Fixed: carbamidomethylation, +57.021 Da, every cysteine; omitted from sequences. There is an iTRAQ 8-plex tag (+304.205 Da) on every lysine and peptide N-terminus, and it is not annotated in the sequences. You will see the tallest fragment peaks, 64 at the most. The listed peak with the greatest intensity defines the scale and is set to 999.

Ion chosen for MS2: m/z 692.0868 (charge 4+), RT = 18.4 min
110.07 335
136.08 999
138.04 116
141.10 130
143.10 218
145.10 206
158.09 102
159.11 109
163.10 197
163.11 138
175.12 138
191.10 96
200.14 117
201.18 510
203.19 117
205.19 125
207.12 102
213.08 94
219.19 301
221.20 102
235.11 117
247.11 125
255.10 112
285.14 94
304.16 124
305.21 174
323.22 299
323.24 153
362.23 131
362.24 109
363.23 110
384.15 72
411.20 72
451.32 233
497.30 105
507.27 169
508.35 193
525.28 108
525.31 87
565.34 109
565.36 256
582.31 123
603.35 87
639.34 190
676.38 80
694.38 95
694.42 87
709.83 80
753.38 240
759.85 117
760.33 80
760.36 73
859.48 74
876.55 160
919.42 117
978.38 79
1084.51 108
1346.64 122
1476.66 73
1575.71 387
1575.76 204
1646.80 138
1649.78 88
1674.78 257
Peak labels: 451.32 y(1), 565.36 y(3), 507.27 b(2), 1084.51 b(6), 1346.64 b(8), 759.85 b(10)++, 1575.71 b(11), 1674.78 b(12), 919.42 b(13)++, 136.08 immonium Y, 305.21 cleaved tag
Hits:
- SDYREEVYGDGVYAYEGGK, probability 0.99
Error: -9.4 ppm
Explained intensity: 29%
Cleavages seen: 9 of 18
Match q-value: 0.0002

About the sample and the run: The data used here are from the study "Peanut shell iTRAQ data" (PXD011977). Organism: Arachis hypogaea. Recorded for this sample: run type: fraction series; material: shell; extract: high-pH reversed-phase peptide fraction; itraq channels: mixed treatment conditions. The proteins had been digested by trypsin. Instrument for these spectra: TripleTOF 5600.